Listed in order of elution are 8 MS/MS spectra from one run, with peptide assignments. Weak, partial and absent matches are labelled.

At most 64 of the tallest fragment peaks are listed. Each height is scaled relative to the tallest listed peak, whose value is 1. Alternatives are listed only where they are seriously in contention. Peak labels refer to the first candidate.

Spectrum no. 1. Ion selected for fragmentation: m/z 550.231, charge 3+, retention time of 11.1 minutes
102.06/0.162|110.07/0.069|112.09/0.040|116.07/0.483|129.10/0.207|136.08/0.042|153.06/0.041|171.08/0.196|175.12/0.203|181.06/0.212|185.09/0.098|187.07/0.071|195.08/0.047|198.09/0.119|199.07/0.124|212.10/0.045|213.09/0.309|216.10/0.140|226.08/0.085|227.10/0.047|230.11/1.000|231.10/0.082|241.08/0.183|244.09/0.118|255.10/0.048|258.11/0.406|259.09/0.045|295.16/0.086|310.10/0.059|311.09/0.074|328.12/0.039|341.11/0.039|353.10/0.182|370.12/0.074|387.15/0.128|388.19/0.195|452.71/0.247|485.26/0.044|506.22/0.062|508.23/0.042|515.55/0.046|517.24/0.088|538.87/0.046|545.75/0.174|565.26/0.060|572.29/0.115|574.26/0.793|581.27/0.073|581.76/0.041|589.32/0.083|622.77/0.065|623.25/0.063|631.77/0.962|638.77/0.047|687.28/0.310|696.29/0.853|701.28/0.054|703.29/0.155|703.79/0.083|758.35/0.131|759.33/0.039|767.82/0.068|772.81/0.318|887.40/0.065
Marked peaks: nothing assigned
Candidates: none found
Precursor neutral mass: 1647.671 Da

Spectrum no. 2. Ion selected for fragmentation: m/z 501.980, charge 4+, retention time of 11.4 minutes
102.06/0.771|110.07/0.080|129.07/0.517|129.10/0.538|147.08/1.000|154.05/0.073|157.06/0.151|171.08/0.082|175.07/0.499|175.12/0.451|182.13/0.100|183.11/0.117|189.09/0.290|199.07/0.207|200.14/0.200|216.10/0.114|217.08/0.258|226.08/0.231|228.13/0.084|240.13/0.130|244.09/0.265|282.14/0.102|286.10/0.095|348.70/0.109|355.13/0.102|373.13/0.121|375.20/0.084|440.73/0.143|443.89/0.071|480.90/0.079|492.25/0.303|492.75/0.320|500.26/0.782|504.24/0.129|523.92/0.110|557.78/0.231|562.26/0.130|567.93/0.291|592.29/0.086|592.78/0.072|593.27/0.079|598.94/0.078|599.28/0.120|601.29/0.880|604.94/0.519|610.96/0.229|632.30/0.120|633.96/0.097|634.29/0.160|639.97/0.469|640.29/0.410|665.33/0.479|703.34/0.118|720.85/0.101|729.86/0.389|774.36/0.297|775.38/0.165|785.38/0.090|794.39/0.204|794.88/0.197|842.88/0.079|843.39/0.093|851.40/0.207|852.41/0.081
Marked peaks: 102.06 (imm. E); 110.07 (imm. H); 147.08 (a2); 157.06 (b2-H2O); 175.07 (b2); 175.12 (y1); 189.09 (internal SE-CO); 199.07 (internal SE-H2O); 216.10 (internal EN-CO); 217.08 (internal SE); 226.08 (internal EN-H2O); 244.09 (internal EN); 286.10 (b3-H2O); 348.70 (y5++); 440.73 (y6-H2O++); 443.89 (y10+++); 500.26 (y7++); 557.78 (y8++); 567.93 (y13+++); 592.29 (y9-H2O++); 592.78 (y9-NH3++); 601.29 (y9++); 610.96 (y14+++); 639.97 (y15+++); 665.33 (y10++); 720.85 (y11-H2O++); 729.86 (y11++); 785.38 (y12-H2O++); 794.39 (y12++); 842.88 (y13-NH3++); 843.39 (y13-NH3++ isotope); 851.40 (y13++)
Candidates:
#1 SSENEEKSDTW(ox)HRVER: 0.65
#2 other: 0.35
Precursor neutral mass: 2003.891 Da

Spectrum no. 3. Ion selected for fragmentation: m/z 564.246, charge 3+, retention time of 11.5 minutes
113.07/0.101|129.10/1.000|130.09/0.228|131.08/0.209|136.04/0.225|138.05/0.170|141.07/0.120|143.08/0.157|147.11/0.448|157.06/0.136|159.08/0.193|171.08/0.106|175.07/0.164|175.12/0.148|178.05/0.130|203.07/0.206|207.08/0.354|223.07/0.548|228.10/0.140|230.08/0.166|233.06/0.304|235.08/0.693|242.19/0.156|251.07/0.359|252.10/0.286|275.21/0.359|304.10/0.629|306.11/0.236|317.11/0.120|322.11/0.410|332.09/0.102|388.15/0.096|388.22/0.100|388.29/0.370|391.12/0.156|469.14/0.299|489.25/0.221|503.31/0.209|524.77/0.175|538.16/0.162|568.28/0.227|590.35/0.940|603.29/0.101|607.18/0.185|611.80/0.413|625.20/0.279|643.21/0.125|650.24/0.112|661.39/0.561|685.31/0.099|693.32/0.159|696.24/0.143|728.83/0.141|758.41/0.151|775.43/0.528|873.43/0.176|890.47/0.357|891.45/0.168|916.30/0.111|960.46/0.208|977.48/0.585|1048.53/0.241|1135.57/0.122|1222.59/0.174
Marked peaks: 129.10 (y1-H2O); 130.09 (y1-NH3); 131.08 (internal SA-CO); 141.07 (internal SA-H2O); 147.11 (y1); 157.06 (internal SS-H2O); 159.08 (internal SA); 171.08 (b2-CH4SO); 175.07 (internal SS); 203.07 (internal SD); 207.08 (a2); 223.07 (internal M(diox)S-CO); 230.08 (internal DN); 233.06 (internal M(diox)S-H2O); 235.08 (b2); 242.19 (internal LK); 251.07 (internal M(diox)S); 275.21 (y2); 304.10 (internal SAM(diox)-H2O); 306.11 (b3); 317.11 (internal SDN); 322.11 (internal SAM(diox)); 388.15 (internal ASDN); 388.22 (y7++); 388.29 (y3); 469.14 (b4); 489.25 (y9++); 503.31 (y4); 524.77 (y10++); 538.16 (b5-H2O); 568.28 (y11++); 590.35 (y5); 603.29 (y12-NH3++); 611.80 (y12++); 625.20 (b6-H2O); 643.21 (b6); 661.39 (y6); 693.32 (y13++); 696.24 (b7-H2O); 728.83 (y14++); 758.41 (y7-NH3); 775.43 (y7); 873.43 (y8-NH3); 890.47 (y8); 916.30 (b9); 960.46 (y9-NH3); 977.48 (y9); 1048.53 (y10); 1135.57 (y11); 1222.59 (y12)
Candidates:
#1 M(ox)SAM(diox)SSASDNASDLKK: 0.90
Calculated mass: 1689.7186 Da
Precursor neutral mass: 1689.716 Da

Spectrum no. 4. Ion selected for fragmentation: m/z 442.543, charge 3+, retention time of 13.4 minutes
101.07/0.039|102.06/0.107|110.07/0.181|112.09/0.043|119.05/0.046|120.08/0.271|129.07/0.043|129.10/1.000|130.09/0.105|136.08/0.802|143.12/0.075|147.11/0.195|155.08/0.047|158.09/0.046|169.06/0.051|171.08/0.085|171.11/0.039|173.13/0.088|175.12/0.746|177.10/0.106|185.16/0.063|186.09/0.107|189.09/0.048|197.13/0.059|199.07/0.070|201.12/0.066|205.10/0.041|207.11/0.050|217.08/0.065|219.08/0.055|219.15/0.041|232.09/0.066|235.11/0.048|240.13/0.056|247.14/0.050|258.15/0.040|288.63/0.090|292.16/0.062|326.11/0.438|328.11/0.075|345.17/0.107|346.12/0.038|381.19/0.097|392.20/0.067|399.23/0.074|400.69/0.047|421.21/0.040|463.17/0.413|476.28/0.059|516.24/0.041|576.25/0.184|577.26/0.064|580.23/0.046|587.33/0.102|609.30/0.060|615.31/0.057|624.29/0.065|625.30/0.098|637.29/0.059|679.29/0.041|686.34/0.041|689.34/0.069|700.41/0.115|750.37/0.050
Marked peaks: 102.06 (imm. E); 110.07 (imm. H); 112.09 (imm. R-NH3); 136.08 (imm. Y); 158.09 (y1-NH3); 175.12 (y1); 189.09 (internal ES-CO); 199.07 (internal ES-H2O); 217.08 (internal ES); 232.09 (y3++); 240.13 (internal KE-H2O); 258.15 (internal KE); 288.63 (y4++); 292.16 (b2); 326.11 (y2); 328.11 (internal ESE-H2O); 345.17 (y5++); 346.12 (internal ESE); 400.69 (y6-H2O++); 421.21 (b3); 463.17 (y3); 576.25 (y4); 637.29 (b5); 689.34 (y5); 750.37 (b6)
Candidates:
#1 YKESELIHC(triox)R: 0.90
Calculated mass: 1324.6082 Da
Precursor neutral mass: 1324.607 Da

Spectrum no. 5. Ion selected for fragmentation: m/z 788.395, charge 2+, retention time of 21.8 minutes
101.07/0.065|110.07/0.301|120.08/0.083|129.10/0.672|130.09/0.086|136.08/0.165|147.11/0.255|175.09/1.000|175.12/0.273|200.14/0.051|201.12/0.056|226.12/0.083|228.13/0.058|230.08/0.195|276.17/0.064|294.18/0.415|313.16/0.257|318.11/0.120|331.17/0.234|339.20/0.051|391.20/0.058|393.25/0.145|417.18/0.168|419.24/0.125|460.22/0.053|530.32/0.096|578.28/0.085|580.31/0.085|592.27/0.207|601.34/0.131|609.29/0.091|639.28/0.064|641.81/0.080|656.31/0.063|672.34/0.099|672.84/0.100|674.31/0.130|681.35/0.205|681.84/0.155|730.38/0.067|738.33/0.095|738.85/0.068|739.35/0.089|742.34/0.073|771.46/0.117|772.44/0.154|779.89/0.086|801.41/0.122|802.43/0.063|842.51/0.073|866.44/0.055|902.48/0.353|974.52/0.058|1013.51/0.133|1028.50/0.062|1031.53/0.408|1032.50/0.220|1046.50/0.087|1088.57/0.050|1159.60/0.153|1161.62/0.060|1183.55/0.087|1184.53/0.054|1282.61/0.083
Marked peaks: 110.07 (imm. H); 120.08 (imm. F); 129.10 (y1-H2O); 130.09 (y1-NH3); 147.11 (y1); 276.17 (y2-H2O); 294.18 (y2); 393.25 (y3); 417.18 (b3); 530.32 (y4); 580.31 (y10++); 592.27 (b10++); 601.34 (y5); 641.81 (b11++); 656.31 (b5-H2O); 672.34 (y11-H2O++); 672.84 (y11-NH3++); 674.31 (b5); 681.35 (y11++); 730.38 (y6); 738.85 (y12++); 739.35 (y12++ isotope); 779.89 (p-NH3++); 801.41 (y7); 902.48 (y8); 1013.51 (y9-H2O); 1031.53 (y9); 1046.50 (b9); 1159.60 (y10); 1183.55 (b10); 1282.61 (b11)
Candidates:
#1 VDW(ox)KETAEAHVFK: 0.90
Calculated mass: 1574.7729 Da
Precursor neutral mass: 1574.775 Da

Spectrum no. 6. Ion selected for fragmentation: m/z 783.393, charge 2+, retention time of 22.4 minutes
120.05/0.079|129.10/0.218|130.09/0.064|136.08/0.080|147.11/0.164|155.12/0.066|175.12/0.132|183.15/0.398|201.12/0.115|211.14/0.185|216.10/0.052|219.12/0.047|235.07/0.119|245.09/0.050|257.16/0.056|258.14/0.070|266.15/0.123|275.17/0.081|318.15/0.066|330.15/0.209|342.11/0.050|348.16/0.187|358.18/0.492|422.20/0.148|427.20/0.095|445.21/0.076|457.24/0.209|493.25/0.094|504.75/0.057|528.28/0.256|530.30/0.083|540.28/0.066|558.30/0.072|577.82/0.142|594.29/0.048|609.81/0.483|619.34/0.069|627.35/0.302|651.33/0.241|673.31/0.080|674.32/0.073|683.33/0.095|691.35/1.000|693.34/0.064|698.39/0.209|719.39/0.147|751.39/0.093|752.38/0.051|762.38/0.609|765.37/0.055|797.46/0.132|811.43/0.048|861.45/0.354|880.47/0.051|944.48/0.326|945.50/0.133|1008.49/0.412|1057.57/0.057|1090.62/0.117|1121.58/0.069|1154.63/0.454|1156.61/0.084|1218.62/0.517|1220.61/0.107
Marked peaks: 129.10 (y1-H2O); 130.09 (y1-NH3); 147.11 (y1); 201.12 (b2); 257.16 (y2-H2O); 258.14 (y2-NH3); 275.17 (y2); 422.20 (y3); 493.25 (y4); 594.29 (y5); 651.33 (y12-CH4SO++); 674.32 (y6-NH3); 683.33 (y12++); 691.35 (y6); 751.39 (p-CH4SO++); 762.38 (y7); 861.45 (y8)
Candidates:
#1 ISMPIM(diox)VAPTAM(ox)QK: 0.70
#2 ISM(diox)PIMVAPTAM(ox)QK: 0.20
Precursor neutral mass: 1564.771 Da

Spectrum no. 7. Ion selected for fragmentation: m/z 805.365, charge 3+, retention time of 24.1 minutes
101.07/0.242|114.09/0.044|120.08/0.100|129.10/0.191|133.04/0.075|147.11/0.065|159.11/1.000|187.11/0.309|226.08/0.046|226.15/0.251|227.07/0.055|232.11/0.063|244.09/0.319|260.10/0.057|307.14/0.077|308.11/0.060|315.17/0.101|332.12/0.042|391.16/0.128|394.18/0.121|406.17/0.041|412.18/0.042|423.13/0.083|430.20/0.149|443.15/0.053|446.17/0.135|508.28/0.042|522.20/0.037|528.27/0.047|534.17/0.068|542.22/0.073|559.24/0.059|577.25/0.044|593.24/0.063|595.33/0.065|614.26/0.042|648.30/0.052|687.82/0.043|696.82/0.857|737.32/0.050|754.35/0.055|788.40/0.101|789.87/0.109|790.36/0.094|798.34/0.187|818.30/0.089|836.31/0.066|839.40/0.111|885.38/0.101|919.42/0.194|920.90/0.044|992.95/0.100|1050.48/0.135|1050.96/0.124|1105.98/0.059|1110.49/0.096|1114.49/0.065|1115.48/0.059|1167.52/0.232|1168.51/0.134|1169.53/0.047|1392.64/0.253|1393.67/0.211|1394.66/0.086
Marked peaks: 101.07 (imm. Q); 120.08 (imm. F); 129.10 (y1-H2O); 133.04 (imm. C(cam)); 147.11 (y1); 159.11 (a2); 187.11 (b2); 226.15 (internal PK); 244.09 (internal QD); 307.14 (y2); 308.11 (internal FC(cam)); 315.17 (b3); 391.16 (y7-NH3++); 394.18 (y3); 412.18 (b4-H2O); 423.13 (internal DFC(cam)); 430.20 (b4); 559.24 (b5-H2O); 577.25 (b5); 614.26 (y5); 648.30 (y12++); 687.82 (y13-H2O++); 696.82 (y13++); 754.35 (y14++); 789.87 (y15++); 798.34 (y7); 839.40 (y16++); 885.38 (y8); 919.42 (y17++); 920.90 (b18-NH3++); 992.95 (y18++); 1050.48 (y19++); 1105.98 (y20-NH3++); 1110.49 (y10); 1114.49 (y20++); 1167.52 (y11); 1392.64 (y13)
Candidates:
#1 SVQDFC(cam)VADPKGPQSPSGYSC(cam)K: 0.99
Calculated mass: 2413.0678 Da
Precursor neutral mass: 2413.073 Da

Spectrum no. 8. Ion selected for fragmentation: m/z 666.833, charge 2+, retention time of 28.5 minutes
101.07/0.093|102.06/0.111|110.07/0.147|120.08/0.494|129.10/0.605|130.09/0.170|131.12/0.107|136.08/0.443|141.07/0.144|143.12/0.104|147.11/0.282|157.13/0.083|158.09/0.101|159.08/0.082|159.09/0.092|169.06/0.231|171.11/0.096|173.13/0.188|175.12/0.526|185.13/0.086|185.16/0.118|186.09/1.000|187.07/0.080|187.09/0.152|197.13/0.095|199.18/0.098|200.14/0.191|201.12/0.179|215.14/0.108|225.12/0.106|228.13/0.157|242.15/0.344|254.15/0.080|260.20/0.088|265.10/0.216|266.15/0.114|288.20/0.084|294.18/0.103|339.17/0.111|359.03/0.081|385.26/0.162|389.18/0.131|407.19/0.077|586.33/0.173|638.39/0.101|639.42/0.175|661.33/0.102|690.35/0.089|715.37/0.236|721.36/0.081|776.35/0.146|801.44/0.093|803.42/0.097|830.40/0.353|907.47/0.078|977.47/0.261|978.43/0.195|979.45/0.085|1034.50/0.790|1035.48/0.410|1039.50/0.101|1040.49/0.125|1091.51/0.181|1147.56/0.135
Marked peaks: 102.06 (imm. E); 120.08 (imm. F); 158.09 (a2); 169.06 (b2-NH3); 175.12 (y1); 186.09 (b2); 187.09 (b2 isotope); 288.20 (y2); 339.17 (b4-NH3); 385.26 (y3); 407.19 (y7-NH3++); 586.33 (y5); 715.37 (y6); 830.40 (y7); 977.47 (y8); 1034.50 (y9); 1147.56 (y10)
Candidates:
#1 ANIGFDESNPIR: 0.99
Calculated mass: 1331.6470 Da
Precursor neutral mass: 1331.651 Da

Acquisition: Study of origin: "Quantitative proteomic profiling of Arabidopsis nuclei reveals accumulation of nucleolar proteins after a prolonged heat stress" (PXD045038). Sampled organism(s): Arabidopsis thaliana. The study asks how heat stress changes the nuclear proteome of Arabidopsis seedlings. Nuclei were isolated from 15-day-old Col-0 seedlings at 22 °C, after 37 °C for 4 h or 24 h, and after 24 h recovery at 22 °C, with three biological replicates each, and analysed by label-free quantification. Percoll-gradient nuclei isolation from seedlings; nuclear proteins stacked in SDS-PAGE gel, in-gel trypsin digestion; nanoAcquity nanoLC coupled to Q Exactive Plus, data-dependent acquisition, label-free XIC quantification (Proline). Conditions of this sample: strain: Col-0; material: seedling nuclei; time: 15-day-old seedlings; medium: MS medium with 1% sucrose; extract: nuclear protein extract. Protease for the digest: trypsin. The mass spectrometer used for acquisition was Q Exactive Plus.